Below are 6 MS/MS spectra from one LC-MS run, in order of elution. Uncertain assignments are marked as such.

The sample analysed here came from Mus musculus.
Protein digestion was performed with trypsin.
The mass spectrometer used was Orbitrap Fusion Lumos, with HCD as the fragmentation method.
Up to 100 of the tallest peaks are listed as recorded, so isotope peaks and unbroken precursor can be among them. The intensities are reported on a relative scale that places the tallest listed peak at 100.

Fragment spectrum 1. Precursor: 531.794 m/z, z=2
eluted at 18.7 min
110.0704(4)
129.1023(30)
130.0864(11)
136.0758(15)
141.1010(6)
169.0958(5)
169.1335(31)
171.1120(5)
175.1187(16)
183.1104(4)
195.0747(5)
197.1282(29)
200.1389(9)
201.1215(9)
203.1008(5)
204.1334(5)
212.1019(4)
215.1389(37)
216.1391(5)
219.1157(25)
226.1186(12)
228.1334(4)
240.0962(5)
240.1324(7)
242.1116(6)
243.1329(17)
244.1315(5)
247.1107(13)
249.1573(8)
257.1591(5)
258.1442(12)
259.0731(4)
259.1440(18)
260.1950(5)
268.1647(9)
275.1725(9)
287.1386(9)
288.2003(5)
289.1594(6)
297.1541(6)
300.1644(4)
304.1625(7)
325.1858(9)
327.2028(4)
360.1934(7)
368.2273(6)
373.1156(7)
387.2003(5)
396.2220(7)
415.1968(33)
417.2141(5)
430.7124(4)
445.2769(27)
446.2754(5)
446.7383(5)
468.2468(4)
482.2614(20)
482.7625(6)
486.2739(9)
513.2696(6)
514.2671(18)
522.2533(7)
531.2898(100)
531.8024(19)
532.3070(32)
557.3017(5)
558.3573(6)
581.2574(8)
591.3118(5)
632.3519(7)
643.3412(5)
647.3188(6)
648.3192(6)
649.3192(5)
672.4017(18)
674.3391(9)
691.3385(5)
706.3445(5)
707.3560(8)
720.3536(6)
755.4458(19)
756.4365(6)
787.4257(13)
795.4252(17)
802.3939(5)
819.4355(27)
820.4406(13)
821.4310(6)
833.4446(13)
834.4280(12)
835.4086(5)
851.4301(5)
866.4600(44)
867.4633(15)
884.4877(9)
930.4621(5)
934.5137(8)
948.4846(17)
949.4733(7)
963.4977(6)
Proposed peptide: unidentified

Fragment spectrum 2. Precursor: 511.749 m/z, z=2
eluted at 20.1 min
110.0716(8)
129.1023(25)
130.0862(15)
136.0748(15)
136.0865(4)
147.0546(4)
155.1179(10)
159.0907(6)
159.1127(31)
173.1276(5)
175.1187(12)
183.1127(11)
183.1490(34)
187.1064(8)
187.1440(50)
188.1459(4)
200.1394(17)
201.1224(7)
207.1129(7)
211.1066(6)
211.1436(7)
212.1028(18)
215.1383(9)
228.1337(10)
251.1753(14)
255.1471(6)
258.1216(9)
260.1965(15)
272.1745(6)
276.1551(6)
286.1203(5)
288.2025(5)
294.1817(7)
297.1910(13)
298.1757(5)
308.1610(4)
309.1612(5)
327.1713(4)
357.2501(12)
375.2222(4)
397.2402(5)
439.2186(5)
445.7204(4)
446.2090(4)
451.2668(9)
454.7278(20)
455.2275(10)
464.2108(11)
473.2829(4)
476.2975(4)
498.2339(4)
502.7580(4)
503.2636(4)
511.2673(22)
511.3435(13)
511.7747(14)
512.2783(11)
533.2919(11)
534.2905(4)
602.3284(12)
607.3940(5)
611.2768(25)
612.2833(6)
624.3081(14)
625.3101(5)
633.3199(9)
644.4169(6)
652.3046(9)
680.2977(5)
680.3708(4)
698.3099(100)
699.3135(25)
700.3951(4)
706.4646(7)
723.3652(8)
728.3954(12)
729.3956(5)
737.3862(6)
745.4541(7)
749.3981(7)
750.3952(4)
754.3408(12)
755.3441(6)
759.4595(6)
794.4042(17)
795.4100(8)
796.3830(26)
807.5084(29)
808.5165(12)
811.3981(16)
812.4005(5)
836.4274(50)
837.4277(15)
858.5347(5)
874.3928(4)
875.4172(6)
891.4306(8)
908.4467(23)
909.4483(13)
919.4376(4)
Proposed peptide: GGPISFSSS[+27.9949]R, probability 0.30; or GGPISFSS[+27.9949]SR, probability 0.30; or GGPISFS[+27.9949]SSR, probability 0.30
Ion assignments under the best match:
mz,ion
175.1187,y1
212.1028,b3
298.1757,PIS internal
445.7204,y8-H2O(2+)
446.2090,y8-NH3(2+)
454.7278,y8(2+)
455.2275,y8(2+) isotope
464.2108,y4
611.2768,y5
612.2833,y5 isotope
680.2977,y6-H2O
698.3099,y6
699.3135,y6 isotope
811.3981,y7
812.4005,y7 isotope
908.4467,y8
909.4483,y8 isotope

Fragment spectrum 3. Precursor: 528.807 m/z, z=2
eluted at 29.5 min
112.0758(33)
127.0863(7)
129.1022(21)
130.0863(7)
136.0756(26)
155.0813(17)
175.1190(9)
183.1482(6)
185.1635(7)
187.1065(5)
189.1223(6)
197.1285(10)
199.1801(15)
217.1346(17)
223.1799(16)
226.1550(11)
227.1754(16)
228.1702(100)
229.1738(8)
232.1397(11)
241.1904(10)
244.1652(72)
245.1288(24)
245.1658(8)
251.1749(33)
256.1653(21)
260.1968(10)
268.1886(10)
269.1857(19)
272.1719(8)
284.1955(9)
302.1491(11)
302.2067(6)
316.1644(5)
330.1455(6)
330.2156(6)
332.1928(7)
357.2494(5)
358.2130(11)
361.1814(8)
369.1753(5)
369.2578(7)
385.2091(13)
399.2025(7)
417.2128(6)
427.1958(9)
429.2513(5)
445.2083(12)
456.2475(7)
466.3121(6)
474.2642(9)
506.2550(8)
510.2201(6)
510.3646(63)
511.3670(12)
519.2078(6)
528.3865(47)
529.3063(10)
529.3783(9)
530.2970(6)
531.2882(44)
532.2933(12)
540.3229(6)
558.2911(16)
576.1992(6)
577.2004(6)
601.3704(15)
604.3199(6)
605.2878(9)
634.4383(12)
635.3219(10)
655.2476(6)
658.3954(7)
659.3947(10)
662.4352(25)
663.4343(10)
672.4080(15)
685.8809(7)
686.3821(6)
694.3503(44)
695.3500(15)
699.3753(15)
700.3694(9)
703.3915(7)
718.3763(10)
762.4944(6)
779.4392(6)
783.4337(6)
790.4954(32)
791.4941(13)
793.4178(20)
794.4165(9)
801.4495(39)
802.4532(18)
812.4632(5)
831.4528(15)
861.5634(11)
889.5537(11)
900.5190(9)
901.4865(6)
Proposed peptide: K[+27.9949]VEAPFIPK, probability 0.85
Ion assignments:
mz,ion
129.1022,a1
130.0863,y1-NH3
226.1550,y2-H2O
228.1702,a2
229.1738,a2 isotope
244.1652,y2
245.1658,y2 isotope
256.1653,b2
316.1644,APF internal
357.2494,y3
358.2130,PFI internal
385.2091,b3
429.2513,APFI internal
445.2083,EAPF internal
456.2475,b4
601.3704,y5
672.4080,y6
700.3694,b6
783.4337,y7-H2O
801.4495,y7
802.4532,y7 isotope
900.5190,y8

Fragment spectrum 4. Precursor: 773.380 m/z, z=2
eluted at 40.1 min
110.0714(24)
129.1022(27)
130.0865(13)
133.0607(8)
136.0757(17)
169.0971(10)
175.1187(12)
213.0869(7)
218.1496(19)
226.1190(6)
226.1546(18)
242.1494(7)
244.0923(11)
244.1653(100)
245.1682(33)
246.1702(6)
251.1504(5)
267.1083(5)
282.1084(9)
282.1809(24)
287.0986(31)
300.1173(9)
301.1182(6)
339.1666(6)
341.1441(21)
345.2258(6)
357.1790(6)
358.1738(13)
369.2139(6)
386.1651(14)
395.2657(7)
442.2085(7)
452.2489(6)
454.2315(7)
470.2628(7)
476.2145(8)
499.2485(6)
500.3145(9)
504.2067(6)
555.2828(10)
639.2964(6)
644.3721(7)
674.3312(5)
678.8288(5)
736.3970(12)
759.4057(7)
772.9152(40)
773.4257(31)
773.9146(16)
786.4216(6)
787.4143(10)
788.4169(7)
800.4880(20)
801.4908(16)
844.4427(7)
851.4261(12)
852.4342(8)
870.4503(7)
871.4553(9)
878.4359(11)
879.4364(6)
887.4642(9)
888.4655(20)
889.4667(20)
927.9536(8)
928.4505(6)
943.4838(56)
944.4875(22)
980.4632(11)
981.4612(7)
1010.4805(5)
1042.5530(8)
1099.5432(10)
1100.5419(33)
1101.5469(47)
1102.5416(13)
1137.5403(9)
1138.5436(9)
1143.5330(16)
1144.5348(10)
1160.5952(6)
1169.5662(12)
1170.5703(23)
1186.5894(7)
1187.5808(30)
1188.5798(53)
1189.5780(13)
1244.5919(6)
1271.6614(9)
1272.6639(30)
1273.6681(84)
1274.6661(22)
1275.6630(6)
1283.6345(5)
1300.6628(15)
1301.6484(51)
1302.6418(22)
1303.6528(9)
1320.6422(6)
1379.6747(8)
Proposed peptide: [+26.0157]-QADYVPSDQDLLR, probability 0.90
Ion assignments:
mz,ion
136.0757,immonium Y
175.1187,y1
226.1190,b2
341.1441,b3
476.2145,a4
504.2067,b4
644.3721,y5
759.4057,y6
943.4838,y8
944.4875,y8 isotope
1042.5530,y9
1188.5798,y10-NH3
1189.5780,y10-NH3 isotope
1320.6422,y11

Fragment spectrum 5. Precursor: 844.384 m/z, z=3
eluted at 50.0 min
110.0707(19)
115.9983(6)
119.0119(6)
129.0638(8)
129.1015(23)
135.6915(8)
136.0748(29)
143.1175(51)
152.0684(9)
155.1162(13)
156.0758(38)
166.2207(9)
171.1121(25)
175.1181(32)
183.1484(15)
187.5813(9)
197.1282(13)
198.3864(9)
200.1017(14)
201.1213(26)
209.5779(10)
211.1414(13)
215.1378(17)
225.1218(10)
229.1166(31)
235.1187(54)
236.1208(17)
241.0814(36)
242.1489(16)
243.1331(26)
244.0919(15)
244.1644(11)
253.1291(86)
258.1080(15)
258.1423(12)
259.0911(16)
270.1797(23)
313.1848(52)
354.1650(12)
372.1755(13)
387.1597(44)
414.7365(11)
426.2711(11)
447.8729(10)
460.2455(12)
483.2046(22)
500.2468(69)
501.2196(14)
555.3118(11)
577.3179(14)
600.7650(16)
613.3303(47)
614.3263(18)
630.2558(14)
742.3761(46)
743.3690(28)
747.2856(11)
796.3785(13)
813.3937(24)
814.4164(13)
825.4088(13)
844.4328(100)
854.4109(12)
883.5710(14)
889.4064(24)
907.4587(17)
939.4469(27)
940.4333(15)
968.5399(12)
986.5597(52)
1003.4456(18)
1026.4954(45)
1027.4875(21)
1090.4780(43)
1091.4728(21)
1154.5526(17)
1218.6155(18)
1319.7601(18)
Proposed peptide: IAQLEEELEEEQSNM[+15.9949]ELLN[-17.0265]DR, probability 0.70
Ion assignments:
mz,ion
175.1181,y1
313.1848,b3
354.1650,LEE-H2O internal
372.1755,LEE internal
387.1597,y3
426.2711,b4
500.2468,y4
501.2196,LEEE internal
555.3118,b5
600.7650,y10-H2O(2+)
613.3303,y5
742.3761,y6
796.3785,b7-NH3
813.3937,b7
825.4088,y7-CH4SO
889.4064,y7
939.4469,y8-CH4SO
1003.4456,y8
1090.4780,y9
1091.4728,y9 isotope

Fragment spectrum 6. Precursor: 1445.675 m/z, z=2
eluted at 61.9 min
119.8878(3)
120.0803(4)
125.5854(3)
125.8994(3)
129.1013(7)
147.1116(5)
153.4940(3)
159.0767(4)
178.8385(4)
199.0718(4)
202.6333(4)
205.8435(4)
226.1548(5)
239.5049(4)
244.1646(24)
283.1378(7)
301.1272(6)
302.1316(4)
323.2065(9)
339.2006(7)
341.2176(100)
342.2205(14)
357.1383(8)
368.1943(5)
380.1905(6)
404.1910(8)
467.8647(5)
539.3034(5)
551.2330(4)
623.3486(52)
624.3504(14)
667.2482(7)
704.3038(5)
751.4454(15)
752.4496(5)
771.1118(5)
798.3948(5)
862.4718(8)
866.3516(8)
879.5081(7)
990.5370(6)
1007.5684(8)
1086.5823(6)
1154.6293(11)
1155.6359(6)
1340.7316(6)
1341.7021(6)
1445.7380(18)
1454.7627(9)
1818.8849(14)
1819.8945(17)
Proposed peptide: ASQSVSTSSYSYM[+15.9949]HWYQQKPGQPPK picked at isotope +2, probability 0.80; or ASQSVSTSSYSYMHW[+15.9949]YQQKPGQPPK picked at isotope +2, probability 0.05
Ion assignments under the best match:
mz,ion
129.1013,y1-H2O
147.1116,y1
159.0767,b2
226.1548,y2-H2O
244.1646,y2
283.1378,PGQ internal
323.2065,y3-H2O
341.2176,y3
342.2205,y3 isotope
357.1383,b4-NH3
380.1905,PGQP internal
623.3486,y6
624.3504,y6 isotope
751.4454,y7
752.4496,y7 isotope
862.4718,y8-NH3
879.5081,y8
990.5370,y9-NH3
1007.5684,y9